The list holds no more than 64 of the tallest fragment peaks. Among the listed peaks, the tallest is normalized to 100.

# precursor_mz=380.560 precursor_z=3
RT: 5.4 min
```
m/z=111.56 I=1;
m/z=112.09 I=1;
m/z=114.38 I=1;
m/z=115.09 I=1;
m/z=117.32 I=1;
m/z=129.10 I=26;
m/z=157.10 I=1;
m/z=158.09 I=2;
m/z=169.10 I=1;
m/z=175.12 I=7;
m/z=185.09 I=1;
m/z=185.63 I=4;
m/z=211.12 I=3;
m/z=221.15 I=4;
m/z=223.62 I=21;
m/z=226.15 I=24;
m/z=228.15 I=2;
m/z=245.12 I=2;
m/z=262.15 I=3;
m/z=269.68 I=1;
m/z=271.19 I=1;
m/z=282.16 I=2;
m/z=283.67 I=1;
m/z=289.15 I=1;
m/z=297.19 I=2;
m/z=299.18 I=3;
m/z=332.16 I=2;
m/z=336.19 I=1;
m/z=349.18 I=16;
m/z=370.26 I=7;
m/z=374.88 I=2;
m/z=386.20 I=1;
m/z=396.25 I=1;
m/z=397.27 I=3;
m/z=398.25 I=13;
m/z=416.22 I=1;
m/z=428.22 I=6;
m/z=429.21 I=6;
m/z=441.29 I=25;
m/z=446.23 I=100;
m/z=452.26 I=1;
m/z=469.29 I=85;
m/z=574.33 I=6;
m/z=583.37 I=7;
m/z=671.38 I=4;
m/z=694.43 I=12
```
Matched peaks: y4 = 446.23; b5 = 469.29; a5 = 441.29; internal PK = 226.15; y4^2 = 223.62; y3 = 349.18; b4 = 398.25; b7 = 694.43; y1 = 175.12; a4 = 370.26; y4-H2O = 428.22; y5 = 574.33; y4-NH3 = 429.21; y6 = 671.38; b2-NH3 = 211.12; y2 = 262.15; b3 = 299.18; b2 = 228.15; b3-NH3 = 282.16; p-NH3^3 = 374.88; y3-NH3 = 332.16; y2-NH3 = 245.12; y1-NH3 = 158.09; internal APK = 297.19; internal PS = 185.09; b8^2 = 396.25; b6^2 = 283.67; b5-NH3 = 452.26; internal AP = 169.10; immonium R-NH3 = 112.09; y6^2 = 336.19; a3 = 271.19; internal PS-CO = 157.10
Proposed peptide: ARAVAPKPSSR
Estimated confidence: very strong
Competing matches: -
Chemical formula: C48H86N18O14
Calculated monoisotopic mass: 1138.6571 Da
Explained intensity: 87%
Backbone bonds with an ion: 9 of 10
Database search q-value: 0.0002
Protein match: NADH dehydrogenase [ubiquinone] iron-sulfur protein 7, mitochondrial (NDUFS7, O75251)
Observed mass: 1138.658 Da
Residues the ladder does not order: A1-R2

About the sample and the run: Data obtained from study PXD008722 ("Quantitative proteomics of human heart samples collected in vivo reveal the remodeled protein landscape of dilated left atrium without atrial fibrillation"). Organism: Homo sapiens. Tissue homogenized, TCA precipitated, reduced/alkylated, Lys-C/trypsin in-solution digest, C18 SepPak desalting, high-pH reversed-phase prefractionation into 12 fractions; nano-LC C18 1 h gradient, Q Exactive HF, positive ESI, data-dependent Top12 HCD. Recorded for this sample: material: right atrium biopsy; clinical group: mitral valve regurgitation; fraction: 7. Protease used: trypsin. Ion dissociation was performed by HCD.